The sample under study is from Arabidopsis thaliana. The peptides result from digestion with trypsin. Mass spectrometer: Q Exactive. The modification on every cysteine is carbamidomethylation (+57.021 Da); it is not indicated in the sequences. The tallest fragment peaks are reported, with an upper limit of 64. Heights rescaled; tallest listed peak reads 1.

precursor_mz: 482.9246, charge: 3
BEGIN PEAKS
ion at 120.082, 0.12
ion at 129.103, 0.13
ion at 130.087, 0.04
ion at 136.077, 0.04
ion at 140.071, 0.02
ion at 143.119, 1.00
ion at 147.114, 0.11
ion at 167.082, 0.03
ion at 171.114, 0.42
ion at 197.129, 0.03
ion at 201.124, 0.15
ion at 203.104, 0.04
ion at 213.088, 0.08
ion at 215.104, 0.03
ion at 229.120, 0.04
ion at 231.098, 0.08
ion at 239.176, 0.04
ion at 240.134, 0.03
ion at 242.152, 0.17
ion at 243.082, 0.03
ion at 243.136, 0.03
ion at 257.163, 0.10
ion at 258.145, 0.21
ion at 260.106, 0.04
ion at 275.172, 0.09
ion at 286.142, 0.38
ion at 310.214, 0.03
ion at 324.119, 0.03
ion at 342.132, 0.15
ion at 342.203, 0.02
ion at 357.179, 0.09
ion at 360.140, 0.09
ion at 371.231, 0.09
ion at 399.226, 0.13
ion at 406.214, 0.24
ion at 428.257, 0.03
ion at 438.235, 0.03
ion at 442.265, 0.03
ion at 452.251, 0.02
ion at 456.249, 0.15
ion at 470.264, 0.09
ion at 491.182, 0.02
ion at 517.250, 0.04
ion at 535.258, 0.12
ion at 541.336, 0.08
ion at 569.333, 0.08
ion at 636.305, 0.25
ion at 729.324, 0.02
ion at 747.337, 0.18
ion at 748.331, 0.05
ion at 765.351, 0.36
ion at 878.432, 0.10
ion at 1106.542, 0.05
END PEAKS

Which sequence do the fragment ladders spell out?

Since the precursor at m/z 482.9246 has charge 3+, its neutral mass is 1445.752 Da.

y ions: C-terminus first, starting mass water plus a proton (19.018):
y1 147.114: +128.096 = K
y2 275.172: +128.058 = Q
y3 406.214: +131.042 = M
y4 535.258: +129.044 = E
y5 636.305: +101.047 = T
y6 765.351: +129.046 = E
y7 878.432: +113.081 = L/I
y9 1106.542: +228.110 = maybe D + L/I, or E + V, or M + P; order not shown
The last y ion falls 340.22 short of MH+, which corresponds to a stretch that the mass alone does not identify

The b-ion series, read from the N-terminus, with a start of 1.007 (one proton):
b2 171.114: +170.107 = maybe A + V, or G + L/I; order not shown
b3 242.152: +71.038 = A
b5 456.249: +214.097 = maybe D + V; order not shown
b6 569.333: +113.084 = L/I

The complement of y 1106.542 lies 99.07 from b 242.152: V
The complement of y 1106.542 lies 115.02 from b 456.249: D

From these steps alone: [170.107]AVDLLETEMQK. Any L could be I.

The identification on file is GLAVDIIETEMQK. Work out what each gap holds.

The gap of 170.107 is GL, calculated 170.106.
Total: 1445.744 Da calculated, 1445.752 Da from the precursor.

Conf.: firm, 99%
Peak identities: 147.114 is y1 | 275.172 is y2 | 406.214 is y3 | 535.258 is y4 | 636.305 is y5 | 765.351 is y6 | 878.432 is y7 | 1106.542 is y9 | 171.114 is b2 | 242.152 is b3 | 456.249 is b5 | 569.333 is b6 | 129.103 is y1-H2O | 130.087 is y1-NH3 | 257.163 is y2-H2O | 258.145 is y2-NH3 | 517.250 is y4-H2O | 747.337 is y6-H2O | 748.331 is y6-NH3 | 438.235 is b5-H2O | 143.119 is a2 | 541.336 is a6 | 201.124 is internal DI-CO | 203.104 is internal ET-CO | 213.088 is internal ET-H2O | 215.104 is internal VD | 229.120 is internal DI | 231.098 is internal ET | 243.136 is internal IE | 260.106 is internal MQ | 286.142 is internal AVD | 342.132 is internal ETE-H2O | 342.203 is internal DII | 360.140 is internal ETE | 399.226 is internal LAVD | 491.182 is internal ETEM